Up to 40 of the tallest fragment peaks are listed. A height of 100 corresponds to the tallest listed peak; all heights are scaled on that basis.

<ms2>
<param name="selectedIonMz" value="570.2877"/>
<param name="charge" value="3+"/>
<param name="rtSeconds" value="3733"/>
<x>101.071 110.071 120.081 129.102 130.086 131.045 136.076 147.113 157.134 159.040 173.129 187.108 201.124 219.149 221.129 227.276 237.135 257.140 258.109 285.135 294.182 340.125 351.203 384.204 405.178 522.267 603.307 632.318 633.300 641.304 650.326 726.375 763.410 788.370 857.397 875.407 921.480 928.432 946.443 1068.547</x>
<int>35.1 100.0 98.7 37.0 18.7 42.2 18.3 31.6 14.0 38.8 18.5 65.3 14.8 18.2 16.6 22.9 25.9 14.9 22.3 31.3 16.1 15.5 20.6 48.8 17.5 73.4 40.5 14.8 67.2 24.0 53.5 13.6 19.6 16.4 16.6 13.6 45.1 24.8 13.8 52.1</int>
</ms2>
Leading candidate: [Carbamyl]-DVFVHFSAIQGNGFK (85%); alternatively anything else (15%)
Modifications: carbamylation on the N-terminus | Monoisotopic mass: 1707.8369 Da | Matched intensity: 83% | Bonds covered: 13 of 14 | Neutral mass: 1707.841 Da | Order not fixed by the main ion series: G11-N12
Peak labels: 101.071: immonium Q; 110.071: immonium H; 120.081: immonium F; 129.102: y1-H2O; 130.086: y1-NH3; 131.045: a1; 147.113: y1; 159.040: b1; 237.135: internal VH; 257.140: internal HF-CO; 258.109: b2; 285.135: internal HF; 294.182: y2; 351.203: y3; 384.204: internal FVH; 405.178: b3; 522.267: y5; 603.307: y11++; 633.300: y6-NH3; 641.304: b5; 650.326: y6; 726.375: y13++; 763.410: y7; 788.370: b6; 857.397: b7-H2O; 875.407: b7; 921.480: y9; 928.432: b8-H2O; 946.443: b8; 1068.547: y10

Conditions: The digest was prepared with trypsin. MS2 fragmentation method: HCD.